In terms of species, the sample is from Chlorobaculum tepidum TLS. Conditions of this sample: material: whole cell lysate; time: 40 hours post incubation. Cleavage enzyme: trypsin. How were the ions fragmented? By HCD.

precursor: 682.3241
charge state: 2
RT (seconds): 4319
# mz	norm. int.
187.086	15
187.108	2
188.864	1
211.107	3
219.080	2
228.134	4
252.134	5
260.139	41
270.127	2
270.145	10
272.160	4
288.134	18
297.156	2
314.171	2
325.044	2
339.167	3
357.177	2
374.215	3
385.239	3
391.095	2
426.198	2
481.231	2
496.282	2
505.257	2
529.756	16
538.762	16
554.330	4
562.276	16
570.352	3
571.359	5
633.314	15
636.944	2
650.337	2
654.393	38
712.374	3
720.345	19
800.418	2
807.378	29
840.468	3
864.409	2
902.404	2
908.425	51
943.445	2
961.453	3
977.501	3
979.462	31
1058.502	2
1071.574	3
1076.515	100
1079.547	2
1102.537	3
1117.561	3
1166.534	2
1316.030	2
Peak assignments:
252.134 → PAT-H2O internal
260.139 → a2+
270.127 → b2-H2O+
270.145 → PAT internal
288.134 → b2+
357.177 → PATS internal
374.215 → y3+
481.231 → y10-H2O++
505.257 → y4+
529.756 → y11-H2O++
538.762 → y11++
562.276 → y5+
633.314 → y6+
720.345 → y7+
807.378 → y8+
908.425 → y9+
961.453 → y10-H2O+
979.462 → y10+
1058.502 → y11-H2O+
1076.515 → y11+
Likeliest peptide: TWPATSSAGMAQR
Posterior probability: 99%
Modified residues: none
Calculated monoisotopic mass: 1362.6350 Da
Explained intensity: 74%
Bond coverage: 9 of 12
Source protein: Uncharacterized protein (CT1812, Q8KBH5)
Residues: 220-232
Species: Chlorobaculum tepidum